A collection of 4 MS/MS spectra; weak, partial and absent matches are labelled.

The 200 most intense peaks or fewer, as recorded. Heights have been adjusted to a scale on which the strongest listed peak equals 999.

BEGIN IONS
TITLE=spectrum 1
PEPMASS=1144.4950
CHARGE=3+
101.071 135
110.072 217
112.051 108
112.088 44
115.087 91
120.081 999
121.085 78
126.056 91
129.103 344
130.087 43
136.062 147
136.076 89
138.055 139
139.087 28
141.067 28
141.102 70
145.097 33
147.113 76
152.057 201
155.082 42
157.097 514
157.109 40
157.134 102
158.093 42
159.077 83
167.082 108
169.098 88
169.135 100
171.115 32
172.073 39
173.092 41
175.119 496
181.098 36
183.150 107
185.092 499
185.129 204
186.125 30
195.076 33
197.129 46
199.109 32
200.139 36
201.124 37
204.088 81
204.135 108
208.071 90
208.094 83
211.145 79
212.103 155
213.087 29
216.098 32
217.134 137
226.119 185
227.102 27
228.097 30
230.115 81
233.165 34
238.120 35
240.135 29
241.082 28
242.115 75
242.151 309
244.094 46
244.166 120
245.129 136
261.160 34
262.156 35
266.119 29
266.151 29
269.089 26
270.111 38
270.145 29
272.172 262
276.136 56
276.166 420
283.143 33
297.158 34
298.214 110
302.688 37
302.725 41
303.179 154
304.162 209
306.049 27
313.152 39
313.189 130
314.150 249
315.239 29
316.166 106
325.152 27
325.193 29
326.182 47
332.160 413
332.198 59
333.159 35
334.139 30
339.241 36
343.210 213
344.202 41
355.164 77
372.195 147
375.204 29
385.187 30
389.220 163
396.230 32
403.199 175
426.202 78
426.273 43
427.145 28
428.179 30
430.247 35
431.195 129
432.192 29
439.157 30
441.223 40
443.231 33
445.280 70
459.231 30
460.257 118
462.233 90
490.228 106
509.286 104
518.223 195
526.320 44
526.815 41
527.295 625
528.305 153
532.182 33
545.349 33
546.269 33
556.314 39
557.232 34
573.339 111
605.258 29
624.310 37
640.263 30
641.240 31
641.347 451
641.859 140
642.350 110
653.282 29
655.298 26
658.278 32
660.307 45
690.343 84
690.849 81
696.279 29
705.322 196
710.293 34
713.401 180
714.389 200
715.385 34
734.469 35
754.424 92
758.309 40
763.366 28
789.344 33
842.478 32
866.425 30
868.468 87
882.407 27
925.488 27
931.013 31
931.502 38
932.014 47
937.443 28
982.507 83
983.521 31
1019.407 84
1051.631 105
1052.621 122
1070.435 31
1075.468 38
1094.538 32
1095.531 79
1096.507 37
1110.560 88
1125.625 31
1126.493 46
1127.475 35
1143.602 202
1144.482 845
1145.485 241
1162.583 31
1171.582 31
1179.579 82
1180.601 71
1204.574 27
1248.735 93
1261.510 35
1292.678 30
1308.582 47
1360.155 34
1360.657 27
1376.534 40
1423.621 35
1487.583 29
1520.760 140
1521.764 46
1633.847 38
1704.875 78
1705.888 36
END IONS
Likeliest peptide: SPFADGTS[Phospho]NGSYDHLALGGNLS[Phospho]QNNLNPSPAR - unlikely, 35%; else SPFADGTSNGS[Phospho]YDHLALGGNLS[Phospho]QNNLNPSPAR - unlikely, 20%; else SPFADGTSNGSY[Phospho]DHLALGGNLS[Phospho]QNNLNPSPAR - unlikely, 20%; else SPFADGT[Phospho]SNGSYDHLALGGNLS[Phospho]QNNLNPSPAR - unlikely, 15%
Annotation (best match):
101.071	imm. Q
110.072	imm. H
112.088	imm. R-17
120.081	imm. F
121.085	imm. F+i
136.076	imm. Y
141.067	internal GT-18
141.102	internal PA-28
157.097	a2
157.109	y1-18
157.134	internal LA-28
158.093	y1-17
159.077	internal GT
167.082	b2-18
169.098	internal PA
171.115	internal LG
172.073	internal NG
175.119	y1
185.092	b2
185.129	internal LA
212.103	internal NP
217.134	internal PF-28
242.151	internal ALG
244.094	internal ADG
245.129	internal PF
298.214	internal LAL
304.162	a3
314.150	b3-18
316.166	internal PFA
326.182	y3-17
332.160	b3
334.139	internal FAD
343.210	y3
375.204	a4
385.187	b4-18
403.199	b4
430.247	y4
431.195	internal PFAD
490.228	a5
509.286	y5-18
518.223	b5
527.295	y5
557.232	b6-18
624.310	y6-17
641.347	y6
642.350	y6+i
658.278	b7-18
754.424	y7
866.425	y16^2
868.468	y8
982.507	y9
1110.560	y10
1179.579	y11-98
1292.678	y12-98
1520.760	y15-98
1521.764	y15-98+i
1633.847	y16-98
1704.875	y17-98
1705.888	y17-98+i

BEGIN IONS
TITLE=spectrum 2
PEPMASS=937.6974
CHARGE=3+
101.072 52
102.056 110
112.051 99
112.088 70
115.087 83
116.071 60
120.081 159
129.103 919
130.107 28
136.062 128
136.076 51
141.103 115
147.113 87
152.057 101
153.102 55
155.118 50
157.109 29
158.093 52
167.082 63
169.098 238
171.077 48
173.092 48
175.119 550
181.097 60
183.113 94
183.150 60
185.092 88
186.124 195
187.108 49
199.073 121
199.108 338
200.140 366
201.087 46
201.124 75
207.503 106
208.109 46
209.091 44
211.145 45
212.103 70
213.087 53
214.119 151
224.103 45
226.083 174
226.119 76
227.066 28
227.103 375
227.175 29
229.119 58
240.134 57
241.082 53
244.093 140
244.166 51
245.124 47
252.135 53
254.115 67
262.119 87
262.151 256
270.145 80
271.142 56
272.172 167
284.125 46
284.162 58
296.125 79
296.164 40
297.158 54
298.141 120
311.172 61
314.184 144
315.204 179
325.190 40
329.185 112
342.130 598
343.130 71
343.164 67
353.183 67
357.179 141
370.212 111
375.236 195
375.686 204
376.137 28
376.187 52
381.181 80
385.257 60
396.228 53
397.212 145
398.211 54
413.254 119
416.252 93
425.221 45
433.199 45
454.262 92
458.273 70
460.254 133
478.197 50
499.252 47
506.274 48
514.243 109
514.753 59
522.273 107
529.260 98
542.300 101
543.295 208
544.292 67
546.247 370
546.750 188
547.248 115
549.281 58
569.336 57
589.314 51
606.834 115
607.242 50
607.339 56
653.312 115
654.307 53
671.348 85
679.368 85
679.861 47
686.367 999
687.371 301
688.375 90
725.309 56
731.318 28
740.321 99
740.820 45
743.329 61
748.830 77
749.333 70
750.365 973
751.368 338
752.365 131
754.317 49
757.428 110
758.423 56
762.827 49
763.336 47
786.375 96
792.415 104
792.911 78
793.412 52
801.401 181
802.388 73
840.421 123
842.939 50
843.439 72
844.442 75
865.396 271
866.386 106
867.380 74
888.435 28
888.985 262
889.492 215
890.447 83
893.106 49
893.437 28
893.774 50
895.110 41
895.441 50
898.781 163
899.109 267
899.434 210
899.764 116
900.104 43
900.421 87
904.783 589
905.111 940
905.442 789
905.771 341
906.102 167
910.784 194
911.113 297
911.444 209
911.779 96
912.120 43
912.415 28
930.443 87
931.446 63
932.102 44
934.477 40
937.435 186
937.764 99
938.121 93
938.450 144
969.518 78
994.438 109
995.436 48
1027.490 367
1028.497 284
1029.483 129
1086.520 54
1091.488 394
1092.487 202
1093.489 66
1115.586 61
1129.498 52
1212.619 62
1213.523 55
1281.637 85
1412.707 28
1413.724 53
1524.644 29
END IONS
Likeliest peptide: AKNVEEDNES[Phospho]DLS[Phospho]EPEDPMM[Oxidation]LSR - probable, 90%; else AKNVEEDNES[Phospho]DLS[Phospho]EPEDPM[Oxidation]MLSR - unlikely, 5%
Modifications: phosphorylation on S10, phosphorylation on S13 and oxidation on M20
Chemical formula: C106H173N29O52P2S2
Precursor error: +0.1 ppm
Matched intensity: 37%
Annotation (best match):
102.056	imm. E
112.088	imm. R-17
157.109	y1-18
158.093	y1-17
175.119	y1
183.113	b2-17
200.140	b2
245.124	y2-17
262.151	y2
297.158	b3-17
314.184	b3
342.130	internal PED
343.130	internal PED+i
343.164	internal NVE
375.236	y3
375.686	y6^2
376.137	internal PMM[Oxidation]
376.187	y6^2+i
385.257	a4
396.228	b4-17
413.254	b4
433.199	y7^2
458.273	y4-64
522.273	y4
542.300	b5
546.247	y9^2
546.750	y9^2+i
547.248	y9^2+2i
589.314	y5-64
653.312	y5
654.307	b6-17
671.348	b6
686.367	y6-64
687.371	y6-64+i
688.375	y6-64+2i
750.365	y6
751.368	y6+i
752.365	y6+2i
786.375	b7
801.401	y7-64
865.396	y7
900.421	b8
930.443	y8-64
931.446	y8-64+i
994.438	y8
995.436	y8+i
1027.490	y9-64
1028.497	y9-64+i
1091.488	y9
1092.487	y9+i
1093.489	y9+2i

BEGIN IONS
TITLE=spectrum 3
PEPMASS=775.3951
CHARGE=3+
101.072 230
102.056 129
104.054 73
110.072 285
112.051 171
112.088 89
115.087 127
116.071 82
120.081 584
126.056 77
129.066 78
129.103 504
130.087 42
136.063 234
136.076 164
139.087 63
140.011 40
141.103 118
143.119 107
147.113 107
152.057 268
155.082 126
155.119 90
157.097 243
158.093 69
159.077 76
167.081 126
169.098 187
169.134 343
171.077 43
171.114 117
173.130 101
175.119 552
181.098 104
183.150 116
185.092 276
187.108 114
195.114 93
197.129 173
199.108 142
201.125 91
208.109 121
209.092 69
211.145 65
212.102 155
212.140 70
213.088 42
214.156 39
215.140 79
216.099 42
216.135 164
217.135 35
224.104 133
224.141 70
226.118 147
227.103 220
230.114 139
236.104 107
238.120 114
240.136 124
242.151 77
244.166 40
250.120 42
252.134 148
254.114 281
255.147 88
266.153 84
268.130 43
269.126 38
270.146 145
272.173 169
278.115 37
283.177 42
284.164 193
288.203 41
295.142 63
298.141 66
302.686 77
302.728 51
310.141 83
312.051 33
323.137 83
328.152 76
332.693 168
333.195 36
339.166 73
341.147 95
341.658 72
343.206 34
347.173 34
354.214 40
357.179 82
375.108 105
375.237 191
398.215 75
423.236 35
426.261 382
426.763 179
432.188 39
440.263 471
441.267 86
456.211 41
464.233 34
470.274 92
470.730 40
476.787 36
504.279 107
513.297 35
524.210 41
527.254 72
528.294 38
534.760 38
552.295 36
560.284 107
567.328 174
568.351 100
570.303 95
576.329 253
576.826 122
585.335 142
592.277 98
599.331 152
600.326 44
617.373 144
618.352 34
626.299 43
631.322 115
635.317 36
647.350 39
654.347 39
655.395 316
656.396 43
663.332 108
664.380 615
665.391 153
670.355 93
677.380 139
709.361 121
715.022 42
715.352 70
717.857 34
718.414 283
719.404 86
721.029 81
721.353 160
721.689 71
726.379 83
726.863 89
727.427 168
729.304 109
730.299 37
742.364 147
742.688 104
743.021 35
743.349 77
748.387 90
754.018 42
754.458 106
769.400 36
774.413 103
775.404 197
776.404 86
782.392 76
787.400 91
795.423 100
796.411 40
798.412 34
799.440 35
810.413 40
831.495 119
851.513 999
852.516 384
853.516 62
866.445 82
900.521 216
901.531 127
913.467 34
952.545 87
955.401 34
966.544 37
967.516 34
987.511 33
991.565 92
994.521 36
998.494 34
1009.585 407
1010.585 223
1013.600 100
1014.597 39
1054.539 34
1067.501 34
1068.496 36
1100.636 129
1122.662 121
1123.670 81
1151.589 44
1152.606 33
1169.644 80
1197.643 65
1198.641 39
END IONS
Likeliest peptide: QPS[Phospho]PGKAPETQLGTPVSKPAPR isolated at M+1 - probable, 90%
Modifications: phosphorylation on S3
Chemical formula: C98H164N29O34P
Matched intensity: 29%
Annotation:
101.072	a1
102.056	imm. E
112.088	imm. R-17
158.093	y1-17
175.119	y1
208.109	b2-18
209.092	b2-17
226.118	b2
255.147	y2-17
266.153	internal PAP
272.173	y2
283.177	internal PGK
295.142	b3-98
298.141	internal APE
310.141	internal PET-18
328.152	internal PET
343.206	y3
354.214	internal PGKA
375.108	b3-18
423.236	y4-17
426.261	y8^2
426.763	y8^2+i
440.263	y4
441.267	y4+i
456.211	internal PETQ
476.787	y9^2
568.351	y5
655.395	y6
656.396	y6+i
729.304	b7-17
754.458	y7
769.400	precursor-17^3
851.513	y8
852.516	y8+i
853.516	y8+2i
952.545	y9
955.401	b9-17
991.565	y10-18
1009.585	y10
1010.585	y10+i
1122.662	y11
1123.670	y11+i

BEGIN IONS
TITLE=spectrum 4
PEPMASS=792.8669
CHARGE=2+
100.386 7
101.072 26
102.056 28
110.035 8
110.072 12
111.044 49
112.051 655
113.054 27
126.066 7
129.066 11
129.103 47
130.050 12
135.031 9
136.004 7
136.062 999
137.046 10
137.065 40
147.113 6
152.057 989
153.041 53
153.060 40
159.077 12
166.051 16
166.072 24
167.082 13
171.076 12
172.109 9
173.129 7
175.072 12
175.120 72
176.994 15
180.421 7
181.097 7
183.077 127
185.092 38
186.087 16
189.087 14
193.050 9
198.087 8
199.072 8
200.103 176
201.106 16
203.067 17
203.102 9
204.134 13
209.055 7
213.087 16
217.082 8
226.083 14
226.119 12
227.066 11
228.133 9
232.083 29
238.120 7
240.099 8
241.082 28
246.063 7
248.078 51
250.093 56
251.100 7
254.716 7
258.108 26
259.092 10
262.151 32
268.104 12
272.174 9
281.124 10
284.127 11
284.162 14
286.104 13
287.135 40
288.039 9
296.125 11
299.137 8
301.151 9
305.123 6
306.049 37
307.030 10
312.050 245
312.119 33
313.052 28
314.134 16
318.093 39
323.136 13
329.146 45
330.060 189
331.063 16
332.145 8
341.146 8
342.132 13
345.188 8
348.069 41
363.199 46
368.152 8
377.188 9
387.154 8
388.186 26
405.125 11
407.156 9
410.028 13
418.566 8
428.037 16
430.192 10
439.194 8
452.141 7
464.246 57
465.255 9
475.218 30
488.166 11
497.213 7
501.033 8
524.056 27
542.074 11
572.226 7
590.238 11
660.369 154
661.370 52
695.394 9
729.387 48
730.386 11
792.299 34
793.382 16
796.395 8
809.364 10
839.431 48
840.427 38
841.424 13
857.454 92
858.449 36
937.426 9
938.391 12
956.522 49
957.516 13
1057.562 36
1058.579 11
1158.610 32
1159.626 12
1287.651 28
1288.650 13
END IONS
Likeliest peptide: AQETTVQS[Phospho]PVTTSR - confident, 99%
Modifications: phosphorylation on S8
Chemical formula: C61H106N19O28P
Precursor error: +0.0 ppm
Matched intensity: 20%
Annotation:
101.072	imm. Q
102.056	imm. E
172.109	a2
175.120	y1
183.077	b2-17
200.103	b2
201.106	b2+i
262.151	y2
301.151	a3
312.119	b3-17
329.146	b3
345.188	y3-18
363.199	y3
430.192	b4
464.246	y4
660.369	y6
661.370	y6+i
729.387	y7-98
730.386	y7-98+i
857.454	y8-98
938.391	y8-17
956.522	y9-98
1057.562	y10-98
1158.610	y11-98
1287.651	y12-98
1288.650	y12-98+i

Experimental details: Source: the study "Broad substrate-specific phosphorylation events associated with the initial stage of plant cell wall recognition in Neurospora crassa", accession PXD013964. Biological source: Neurospora crassa. Cleavage enzyme: trypsin. Data acquired on Q Exactive.